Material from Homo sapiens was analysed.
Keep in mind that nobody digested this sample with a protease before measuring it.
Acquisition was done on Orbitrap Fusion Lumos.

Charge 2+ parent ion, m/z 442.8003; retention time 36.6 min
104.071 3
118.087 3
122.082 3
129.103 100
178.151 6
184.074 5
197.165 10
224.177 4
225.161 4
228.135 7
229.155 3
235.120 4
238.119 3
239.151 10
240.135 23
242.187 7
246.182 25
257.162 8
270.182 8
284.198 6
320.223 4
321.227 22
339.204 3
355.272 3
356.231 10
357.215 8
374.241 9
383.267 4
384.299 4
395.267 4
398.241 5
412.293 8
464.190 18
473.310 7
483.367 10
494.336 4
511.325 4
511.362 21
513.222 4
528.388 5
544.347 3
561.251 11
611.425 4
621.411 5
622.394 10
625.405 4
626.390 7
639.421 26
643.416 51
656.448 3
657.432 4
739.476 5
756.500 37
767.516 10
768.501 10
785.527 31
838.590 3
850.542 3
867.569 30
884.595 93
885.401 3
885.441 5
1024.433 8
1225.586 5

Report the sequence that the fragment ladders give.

Precursor m/z 442.8003 at 2+ works out to 883.586 Da neutral mass.

y ladder as read from the C-terminus, with water plus a proton (19.018) as the base:
y1 118.087: +99.069 = V
y2 246.182: +128.095 = K
y3 374.241: +128.059 = Q
y4 473.310: +99.069 = V
y6 643.416: +170.106 = tentatively A + V, or G + L/I, order unknown
y7 756.500: +113.084 = L/I
Final y -> MH+: 128.09 = K

b series | from N-terminus | start H+ (1.007):
b2 242.187: +241.180 = tentatively K + L/I, order unknown
b4 412.293: +170.106 = tentatively A + V, or G + L/I, order unknown
b5 511.362: +99.069 = V
b6 639.421: +128.059 = Q
b7 767.516: +128.095 = K
MH+ minus water minus the last b ion: 99.07 = V

These steps get as far as KL[170.106 Da]VQKV, leaving the gaps open. I and L are not distinguished.

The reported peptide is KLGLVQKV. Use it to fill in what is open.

GL accounts for the 170.106 gap (calc. 170.106).
Calculated mass 883.585 Da; observed 883.586 Da.

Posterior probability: 0.99
Interpreted peaks:
- 118.087: y1
- 246.182: y2
- 374.241: y3
- 473.310: y4
- 643.416: y6
- 756.500: y7
- 242.187: b2
- 412.293: b4
- 511.362: b5
- 639.421: b6
- 767.516: b7
- 229.155: y2-NH3
- 356.231: y3-H2O
- 357.215: y3-NH3
- 626.390: y6-NH3
- 739.476: y7-NH3
- 224.177: b2-H2O
- 225.161: b2-NH3
- 395.267: b4-NH3
- 494.336: b5-NH3
- 621.411: b6-H2O
- 622.394: b6-NH3
- 384.299: a4
- 483.367: a5
- 611.425: a6
- 884.595: precursor
- 270.182: internal GLV
- 284.198: internal LGL
- 383.267: internal LGLV
- 398.241: internal GLVQ